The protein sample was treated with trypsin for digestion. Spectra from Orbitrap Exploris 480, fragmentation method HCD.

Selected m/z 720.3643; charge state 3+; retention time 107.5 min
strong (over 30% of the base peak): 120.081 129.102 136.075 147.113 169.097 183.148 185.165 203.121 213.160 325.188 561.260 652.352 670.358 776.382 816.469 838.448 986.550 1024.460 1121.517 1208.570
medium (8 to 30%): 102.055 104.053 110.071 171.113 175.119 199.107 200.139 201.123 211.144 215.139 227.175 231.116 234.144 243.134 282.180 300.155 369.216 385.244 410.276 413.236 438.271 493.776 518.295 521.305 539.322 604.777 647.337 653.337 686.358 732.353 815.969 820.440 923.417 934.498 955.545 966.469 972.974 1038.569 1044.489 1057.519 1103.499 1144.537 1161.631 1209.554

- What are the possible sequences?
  {"PINITMPALSPTM(ox)EEGNLSK": "99%"}

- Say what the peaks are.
  102.055 [imm(E)]; 104.053 [imm(M)]; 129.102 [y1-H2O]; 147.113 [y1]; 169.097 [int PA]; 171.113 [int PT-CO]; 183.148 [a2]; 199.107 [int PT]; 201.123 [int LS]; 211.144 [b2]; 215.139 [int IT]; 234.144 [y2]; 282.180 [int PAL]; 325.188 [b3]; 369.216 [int PALS]; 410.276 [a4]; 438.271 [b4]; 518.295 [y5]; 521.305 [b5-H2O]; 539.322 [b5]; 561.260 [y10^2]; 604.777 [y11^2]; 647.337 [y6]; 652.352 [b6-H2O]; 653.337 [b6-NH3]; 670.358 [b6]; 776.382 [y7]; 820.440 [b8-H2O]; 838.448 [b8]; 923.417 [y8]; 934.498 [b9-NH3]; 966.469 [y18-NH3^2]; 1024.460 [y9]; 1038.569 [b10]; 1057.519 [y10-CH4SO]; 1103.499 [y10-H2O]; 1121.517 [y10]